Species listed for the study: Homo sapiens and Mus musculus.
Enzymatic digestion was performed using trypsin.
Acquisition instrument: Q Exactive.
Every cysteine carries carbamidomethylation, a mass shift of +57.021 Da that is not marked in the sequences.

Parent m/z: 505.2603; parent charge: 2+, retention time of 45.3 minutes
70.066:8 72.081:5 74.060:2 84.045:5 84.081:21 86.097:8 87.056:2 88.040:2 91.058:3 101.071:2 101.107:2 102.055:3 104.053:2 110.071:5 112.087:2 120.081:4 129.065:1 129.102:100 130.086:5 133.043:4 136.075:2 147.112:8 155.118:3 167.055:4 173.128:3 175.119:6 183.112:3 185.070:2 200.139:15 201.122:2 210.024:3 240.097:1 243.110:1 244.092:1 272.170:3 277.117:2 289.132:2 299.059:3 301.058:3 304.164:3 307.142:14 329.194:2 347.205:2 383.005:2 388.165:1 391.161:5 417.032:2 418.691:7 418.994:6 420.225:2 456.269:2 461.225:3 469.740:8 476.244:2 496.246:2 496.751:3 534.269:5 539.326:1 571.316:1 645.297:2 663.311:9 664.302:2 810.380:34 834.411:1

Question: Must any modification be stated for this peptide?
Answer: Negative.

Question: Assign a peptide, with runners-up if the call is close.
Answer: AKFENLCK - 0.99

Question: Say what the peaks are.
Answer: 84.045: imm E-H2O | 84.081: imm K-NH3 | 86.097: imm L/I | 87.056: imm N | 101.107: imm K | 102.055: imm E | 120.081: imm F | 129.102: y1-H2O | 130.086: y1-NH3 | 133.043: imm C(cam) | 147.112: y1 | 183.112: b2-NH3 | 200.139: b2 | 289.132: y2-H2O | 307.142: y2 | 329.194: b3-H2O | 347.205: b3 | 388.165: internal NLC | 391.161: internal FEN | 420.225: y3 | 461.225: y7-NH3++ | 469.740: y7++ | 476.244: b4 | 534.269: y4 | 645.297: y5-H2O | 663.311: y5 | 810.380: y6

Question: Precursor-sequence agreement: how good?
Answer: The calculated m/z comes out at 505.2604, for an error of -0.2 ppm.

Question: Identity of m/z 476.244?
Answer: m/z 476.244 represents b4, namely the first 4 residues (AKFE), charge 1+.

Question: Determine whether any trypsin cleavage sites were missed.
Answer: Missed sites: 1, after K2.